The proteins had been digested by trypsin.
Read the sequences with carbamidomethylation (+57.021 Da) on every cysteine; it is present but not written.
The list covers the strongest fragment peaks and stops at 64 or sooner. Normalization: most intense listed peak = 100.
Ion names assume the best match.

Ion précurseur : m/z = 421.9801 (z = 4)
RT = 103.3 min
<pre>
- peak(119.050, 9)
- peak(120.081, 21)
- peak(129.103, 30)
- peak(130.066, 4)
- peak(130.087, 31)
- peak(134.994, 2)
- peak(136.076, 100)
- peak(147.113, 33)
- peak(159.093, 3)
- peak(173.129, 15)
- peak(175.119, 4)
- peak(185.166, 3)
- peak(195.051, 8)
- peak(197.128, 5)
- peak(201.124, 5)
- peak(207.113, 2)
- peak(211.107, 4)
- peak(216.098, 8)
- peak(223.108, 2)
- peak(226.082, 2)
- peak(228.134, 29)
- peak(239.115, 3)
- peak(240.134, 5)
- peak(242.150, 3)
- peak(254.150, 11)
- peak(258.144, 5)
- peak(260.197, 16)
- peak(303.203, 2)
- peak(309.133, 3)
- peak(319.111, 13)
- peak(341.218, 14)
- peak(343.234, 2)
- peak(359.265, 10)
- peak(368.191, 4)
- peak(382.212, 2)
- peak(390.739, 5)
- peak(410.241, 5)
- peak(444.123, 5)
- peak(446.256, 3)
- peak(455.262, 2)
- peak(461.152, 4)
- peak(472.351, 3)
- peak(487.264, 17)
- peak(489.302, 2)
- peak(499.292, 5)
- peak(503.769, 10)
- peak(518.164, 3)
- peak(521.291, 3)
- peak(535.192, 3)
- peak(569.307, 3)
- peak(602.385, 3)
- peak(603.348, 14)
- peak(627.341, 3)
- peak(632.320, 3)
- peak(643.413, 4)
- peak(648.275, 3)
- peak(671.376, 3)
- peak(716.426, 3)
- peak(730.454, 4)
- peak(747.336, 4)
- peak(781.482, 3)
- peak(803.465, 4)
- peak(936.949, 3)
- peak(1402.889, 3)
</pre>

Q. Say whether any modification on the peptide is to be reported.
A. No, nothing to report.

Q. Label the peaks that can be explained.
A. y1 at 147.11; y2 at 260.20; y3 at 359.27; y4 at 472.35; y7^2 at 390.74; y8^2 at 455.26; b2 at 228.13; b3 at 341.22; b5 at 499.29; y1-H2O at 129.10; y1-NH3 at 130.09; y8-H2O^2 at 446.26; y9-NH3^2 at 503.77; b2-NH3 at 211.11; b4-H2O at 410.24; int LS-CO at 173.13; int LS at 201.12; int QL at 242.15; int GNH at 309.13; Y immonium at 136.08

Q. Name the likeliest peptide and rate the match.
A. VQLSAYNEGNHIVIK (99%)

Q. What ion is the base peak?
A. The ion observed at m/z 136.076 is Y immonium. It represents the immonium ion of tyrosine.

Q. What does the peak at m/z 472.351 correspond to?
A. m/z 472.351: y4, the last 4 residues (IVIK), charge 1+.

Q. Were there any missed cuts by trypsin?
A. No, none.